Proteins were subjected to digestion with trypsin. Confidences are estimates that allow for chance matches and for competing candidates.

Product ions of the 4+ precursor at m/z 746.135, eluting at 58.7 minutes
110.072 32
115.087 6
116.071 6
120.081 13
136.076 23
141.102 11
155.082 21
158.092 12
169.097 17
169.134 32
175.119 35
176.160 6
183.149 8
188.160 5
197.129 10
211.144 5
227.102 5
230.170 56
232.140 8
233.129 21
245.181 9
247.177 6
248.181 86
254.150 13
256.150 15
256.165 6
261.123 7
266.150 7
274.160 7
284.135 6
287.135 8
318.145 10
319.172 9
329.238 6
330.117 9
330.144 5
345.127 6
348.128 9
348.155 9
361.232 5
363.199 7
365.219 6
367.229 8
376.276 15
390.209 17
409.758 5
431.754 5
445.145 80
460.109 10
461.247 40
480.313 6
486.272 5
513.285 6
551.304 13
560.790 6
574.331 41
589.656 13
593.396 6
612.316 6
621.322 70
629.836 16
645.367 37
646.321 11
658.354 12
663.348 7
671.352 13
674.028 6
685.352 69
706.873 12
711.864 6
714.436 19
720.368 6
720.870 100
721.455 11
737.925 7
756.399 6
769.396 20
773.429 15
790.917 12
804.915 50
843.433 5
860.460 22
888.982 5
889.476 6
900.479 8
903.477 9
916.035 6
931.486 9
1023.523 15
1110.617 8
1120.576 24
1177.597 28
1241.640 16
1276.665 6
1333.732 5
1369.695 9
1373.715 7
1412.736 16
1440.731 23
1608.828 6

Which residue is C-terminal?
Arginine, written R.

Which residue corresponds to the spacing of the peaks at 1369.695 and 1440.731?
Measured gap 71.036 versus residue mass 71.037: a match to alanine (A).

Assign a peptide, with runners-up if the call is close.
[TMT6plex]-TREVFYTDQAPAPVGPYSQAIAASGR
Assignment confidence: very strong, 99%

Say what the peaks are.
120.081 [immonium F] | 136.076 [immonium Y] | 141.102 [internal-AP-CO] | 155.082 [internal-GP] | 158.092 [y(1)-NH3] | 169.097 [internal-AP] | 169.134 [internal-PV-CO] | 175.119 [y(1)] | 197.129 [internal-PV] | 230.170 [whole tag] | 232.140 [y(2)] | 233.129 [internal-PY-CO] | 254.150 [internal-PVG] | 256.165 [internal-AIA] | 261.123 [internal-PY] | 266.150 [internal-PAP] | 287.135 [internal-SQA] | 318.145 [internal-GPY] | 319.172 [y(3)] | 330.144 [internal-PYS-H2O] | 348.155 [internal-PYS] | 365.219 [internal-PAPV] | 390.209 [y(4)] | 431.754 [b(5) 2+] | 461.247 [y(5)] | 513.285 [b(6) 2+] | 560.790 [y(11) 2+] | 574.331 [y(6)] | 612.316 [b(8)-H2O 2+] | 621.322 [b(8) 2+] | 629.836 [y(13)-H2O 2+] | 645.367 [y(7)] | 685.352 [b(9) 2+] | 711.864 [b(10)-H2O 2+] | 720.870 [b(10) 2+] | 756.399 [y(8)-NH3] | 769.396 [b(11) 2+] | 773.429 [y(8)] | 804.915 [b(12) 2+] | 843.433 [y(9)-NH3] | 860.460 [y(9)] | 931.486 [b(15) 2+] | 1023.523 [y(10)] | 1120.576 [y(11)] | 1177.597 [y(12)] | 1241.640 [b(8)] | 1276.665 [y(13)] | 1369.695 [b(9)] | 1373.715 [y(14)] | 1412.736 [a(10)] | 1440.731 [b(10)] | 1608.828 [b(12)]

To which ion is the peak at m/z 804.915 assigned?
At m/z 804.915: b(12) 2+, corresponding to the first 12 residues (TREVFYTDQAPA), charge 2+.

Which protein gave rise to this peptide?
YjgF-like protein (Synpcc7942_0972, Q31PL7), residues 2 to 27.

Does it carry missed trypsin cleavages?
Missed cleavages: 1; C-terminal to R2.